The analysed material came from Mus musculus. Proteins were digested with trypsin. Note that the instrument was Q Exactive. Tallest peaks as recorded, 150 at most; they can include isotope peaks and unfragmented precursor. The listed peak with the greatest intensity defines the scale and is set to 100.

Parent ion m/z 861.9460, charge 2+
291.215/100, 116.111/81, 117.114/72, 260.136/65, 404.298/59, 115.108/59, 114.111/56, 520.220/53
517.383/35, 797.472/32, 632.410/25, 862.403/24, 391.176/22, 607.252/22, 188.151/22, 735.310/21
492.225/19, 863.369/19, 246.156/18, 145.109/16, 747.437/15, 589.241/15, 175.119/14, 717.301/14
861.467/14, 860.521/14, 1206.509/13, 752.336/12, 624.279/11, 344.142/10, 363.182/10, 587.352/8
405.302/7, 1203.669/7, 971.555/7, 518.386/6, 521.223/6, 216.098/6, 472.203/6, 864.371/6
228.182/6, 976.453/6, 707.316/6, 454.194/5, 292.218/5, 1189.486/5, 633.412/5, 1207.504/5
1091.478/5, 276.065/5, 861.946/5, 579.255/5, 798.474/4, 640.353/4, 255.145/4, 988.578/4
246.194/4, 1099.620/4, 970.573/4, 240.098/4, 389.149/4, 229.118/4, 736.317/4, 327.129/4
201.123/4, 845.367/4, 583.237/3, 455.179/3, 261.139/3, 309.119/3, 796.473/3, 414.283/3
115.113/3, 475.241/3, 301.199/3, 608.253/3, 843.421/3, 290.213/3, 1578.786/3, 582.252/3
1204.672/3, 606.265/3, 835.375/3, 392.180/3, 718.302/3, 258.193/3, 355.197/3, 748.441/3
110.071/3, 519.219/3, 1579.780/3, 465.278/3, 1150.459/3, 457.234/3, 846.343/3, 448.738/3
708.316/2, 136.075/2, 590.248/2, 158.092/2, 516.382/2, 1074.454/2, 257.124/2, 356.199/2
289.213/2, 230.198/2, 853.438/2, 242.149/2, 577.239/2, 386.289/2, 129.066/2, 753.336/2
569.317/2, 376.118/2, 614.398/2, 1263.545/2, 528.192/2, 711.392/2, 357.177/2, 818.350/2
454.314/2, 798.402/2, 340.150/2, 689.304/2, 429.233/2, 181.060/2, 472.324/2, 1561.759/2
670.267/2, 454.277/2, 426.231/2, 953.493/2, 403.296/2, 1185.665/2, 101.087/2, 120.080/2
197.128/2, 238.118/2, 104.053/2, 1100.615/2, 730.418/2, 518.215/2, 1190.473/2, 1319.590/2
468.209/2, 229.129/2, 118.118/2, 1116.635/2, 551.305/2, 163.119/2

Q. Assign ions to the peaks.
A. 104.053 immonium M | 114.111 tag reporter | 115.108 tag reporter | 115.113 tag reporter | 116.111 tag reporter | 117.114 tag reporter | 118.118 tag reporter iso1 | 145.109 tag ion | 201.123 internal LD-CO | 216.098 internal SQ | 229.118 internal LD | 229.129 internal QQ-CO | 242.149 internal QL | 257.124 internal QQ | 260.136 b1 | 261.139 b1 iso1 | 291.215 y1 | 292.218 y1 iso1 | 357.177 internal QLD | 363.182 a2 | 386.289 y2-H2O | 391.176 b2 | 392.180 b2 iso1 | 404.298 y2 | 405.302 y2 iso1 | 472.203 internal QLDD | 492.225 a3 | 517.383 y3 | 518.386 y3 iso1 | 520.220 b3 | 521.223 b3 iso1 | 579.255 a4 | 589.241 b4-H2O | 590.248 b4-H2O iso1 | 607.252 b4 | 608.253 b4 iso1 | 614.398 y4-H2O | 632.410 y4 | 633.412 y4 iso1 | 707.316 a5 | 708.316 a5 iso1 | 717.301 b5-H2O | 718.302 b5-H2O iso1 | 735.310 b5 | 736.317 b5 iso1 | 747.437 y5 | 748.441 y5 iso1 | 846.343 b6-NH3 | 853.438 precursor-NH3^2+ | 861.946 precursor^2+ | 970.573 y7-H2O | 971.555 y7-NH3 | 976.453 b7 | 988.578 y7 | 1074.454 b8-NH3 | 1091.478 b8 | 1099.620 y8-NH3 | 1100.615 y8-NH3 iso1 | 1116.635 y8 | 1185.665 y9-H2O | 1189.486 b9-NH3 | 1203.669 y9 | 1204.672 y9 iso1 | 1206.509 b9 | 1207.504 b9 iso1 | 1319.590 b10

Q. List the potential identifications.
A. [+144.1021]-DMESQQLDDILK[+144.1021]
P(correct): 99%

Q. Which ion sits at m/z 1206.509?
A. Assignment for m/z 1206.509: b9, i.e. the first 9 residues (DMESQQLDD), charge 1+.

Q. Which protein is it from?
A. Sodium/potassium-transporting ATPase subunit alpha-4 (Atp1a4, Q9WV27), residues 681 to 692.